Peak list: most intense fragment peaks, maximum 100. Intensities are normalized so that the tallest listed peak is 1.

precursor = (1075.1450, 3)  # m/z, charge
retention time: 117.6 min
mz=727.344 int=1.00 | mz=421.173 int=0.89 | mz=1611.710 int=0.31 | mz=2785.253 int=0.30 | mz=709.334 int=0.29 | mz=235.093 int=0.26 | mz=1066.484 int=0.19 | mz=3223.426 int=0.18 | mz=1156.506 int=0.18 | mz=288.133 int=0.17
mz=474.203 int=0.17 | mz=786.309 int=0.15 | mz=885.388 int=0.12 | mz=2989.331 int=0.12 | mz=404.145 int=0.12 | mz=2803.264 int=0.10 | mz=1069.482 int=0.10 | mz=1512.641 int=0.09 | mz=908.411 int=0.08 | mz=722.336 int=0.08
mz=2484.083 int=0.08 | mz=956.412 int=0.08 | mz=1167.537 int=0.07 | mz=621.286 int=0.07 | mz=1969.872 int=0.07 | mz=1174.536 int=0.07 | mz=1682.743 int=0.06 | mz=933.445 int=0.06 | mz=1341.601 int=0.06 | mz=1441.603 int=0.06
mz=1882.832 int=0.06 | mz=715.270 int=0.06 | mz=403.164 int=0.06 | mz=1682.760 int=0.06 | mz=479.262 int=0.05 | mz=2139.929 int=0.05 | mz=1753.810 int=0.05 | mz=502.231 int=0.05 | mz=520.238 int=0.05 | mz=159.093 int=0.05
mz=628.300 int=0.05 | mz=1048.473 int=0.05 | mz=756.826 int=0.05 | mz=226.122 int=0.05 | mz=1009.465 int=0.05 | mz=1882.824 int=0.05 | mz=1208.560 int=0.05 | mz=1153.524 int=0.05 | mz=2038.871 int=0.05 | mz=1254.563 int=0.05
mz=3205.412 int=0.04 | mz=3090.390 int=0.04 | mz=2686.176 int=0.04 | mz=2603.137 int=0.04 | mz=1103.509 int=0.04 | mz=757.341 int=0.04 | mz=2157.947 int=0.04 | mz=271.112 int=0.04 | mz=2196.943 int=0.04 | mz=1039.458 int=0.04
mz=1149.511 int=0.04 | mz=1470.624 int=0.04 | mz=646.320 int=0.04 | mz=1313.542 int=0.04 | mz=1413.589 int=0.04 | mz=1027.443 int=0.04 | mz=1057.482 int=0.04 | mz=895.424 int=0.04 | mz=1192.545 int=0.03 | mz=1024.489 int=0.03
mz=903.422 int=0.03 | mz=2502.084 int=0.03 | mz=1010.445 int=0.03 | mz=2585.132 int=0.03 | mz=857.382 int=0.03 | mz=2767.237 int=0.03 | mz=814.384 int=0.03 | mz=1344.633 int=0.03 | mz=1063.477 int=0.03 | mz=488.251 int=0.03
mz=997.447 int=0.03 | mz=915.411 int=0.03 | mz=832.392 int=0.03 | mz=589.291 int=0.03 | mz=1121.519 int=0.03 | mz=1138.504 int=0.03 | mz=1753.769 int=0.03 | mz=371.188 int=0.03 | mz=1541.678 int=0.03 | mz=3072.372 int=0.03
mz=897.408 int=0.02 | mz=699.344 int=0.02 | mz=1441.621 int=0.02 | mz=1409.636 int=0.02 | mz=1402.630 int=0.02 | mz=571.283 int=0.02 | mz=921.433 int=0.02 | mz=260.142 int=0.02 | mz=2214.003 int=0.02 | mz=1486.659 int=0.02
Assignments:
  159.093 immonium W
  235.093 y2
  260.142 int TW-CO
  288.133 int TW
  403.164 y3-H2O
  421.173 y3
  474.203 b4
  479.262 int PQPGV
  488.251 int WTTV
  502.231 y4-H2O
  520.238 y4
  621.286 y5
  699.344 a7
  709.334 b7-H2O
  722.336 y6
  727.344 b7
  895.424 b9
  908.411 y7
  1009.465 y8
  1024.489 b10
  1048.473 y9-H2O
  1066.484 y9
  1069.482 parent-NH3³⁺
  1149.511 y10-H2O
  1153.524 b11
  1167.537 y10
  1254.563 y11
  1313.542 b12
  1341.601 y12
  1441.603 b14
  1470.624 y13
  1512.641 b15
  1541.678 y14
  1611.710 b16
  1682.743 b17
  1753.769 b18
  1882.832 b19
  1969.872 b20
  2038.871 b21-H2O
  2139.929 b22-H2O
  2157.947 b22
  2196.943 b23-H2O
  2484.083 b25-H2O
  2502.084 b25
  2585.132 b26-H2O
  2603.137 b26
  2686.176 b27-H2O
  2785.253 b28-H2O
  2803.264 b28
  2989.331 b29
  3072.372 b30-H2O
  3090.390 b30
  3223.426 parent
Plausible peptides:
  M[+15.9949]TPQPGVPAEEC[+57.0215]GAAVAAESSTGTWTTVWTD, 0.98
Mods: oxidation on M1 and carbamidomethylation on C12 | Elemental formula: C137H207N35O51S2 | Monoisotopic mass: 3222.4122 Da | Precursor mass error: +0.3 ppm | Backbone bonds with an ion: 23 of 30 | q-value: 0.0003 | Precursor neutral mass: 3222.413 Da | Cleavage: one end was not made by the enzyme | Stretches of unproven order: M1-Q4, P5-V7, P8-A9, G13-A14

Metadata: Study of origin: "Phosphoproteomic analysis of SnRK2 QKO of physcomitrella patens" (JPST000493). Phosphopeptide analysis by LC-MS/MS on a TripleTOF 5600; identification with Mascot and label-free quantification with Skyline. Conditions of this sample: organism: Physcomitrella patens. For digestion, trypsin was used. Spectrometer: TripleTOF 5600.